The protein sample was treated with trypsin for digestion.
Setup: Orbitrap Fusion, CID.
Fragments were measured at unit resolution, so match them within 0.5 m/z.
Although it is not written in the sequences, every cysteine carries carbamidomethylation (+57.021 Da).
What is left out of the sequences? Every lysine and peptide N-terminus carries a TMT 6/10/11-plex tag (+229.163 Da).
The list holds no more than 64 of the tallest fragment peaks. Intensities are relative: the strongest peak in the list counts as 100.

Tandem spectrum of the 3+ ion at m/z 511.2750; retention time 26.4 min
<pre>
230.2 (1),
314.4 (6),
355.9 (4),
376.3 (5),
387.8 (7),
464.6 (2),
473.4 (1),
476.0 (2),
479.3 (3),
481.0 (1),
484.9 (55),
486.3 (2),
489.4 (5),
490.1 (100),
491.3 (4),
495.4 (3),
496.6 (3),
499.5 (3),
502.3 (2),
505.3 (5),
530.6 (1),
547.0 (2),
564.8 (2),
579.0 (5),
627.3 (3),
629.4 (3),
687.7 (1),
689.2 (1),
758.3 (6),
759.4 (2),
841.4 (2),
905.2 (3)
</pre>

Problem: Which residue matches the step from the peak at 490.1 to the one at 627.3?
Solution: Difference 137.2, in line with histidine (H) (residue mass 137.1).

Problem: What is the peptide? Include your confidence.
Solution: WGGVEM(ox)HNK
Probability correct: 0.99

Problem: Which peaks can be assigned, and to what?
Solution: y1 = 376.3, y4++ = 387.8, y2 = 490.1, parent-H2O+++ = 505.3, b8++ = 579.0, y3 = 627.3, b4 = 629.4, b5 = 758.3, b5 isotope = 759.4, b6 = 905.2

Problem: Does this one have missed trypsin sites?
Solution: No missed sites.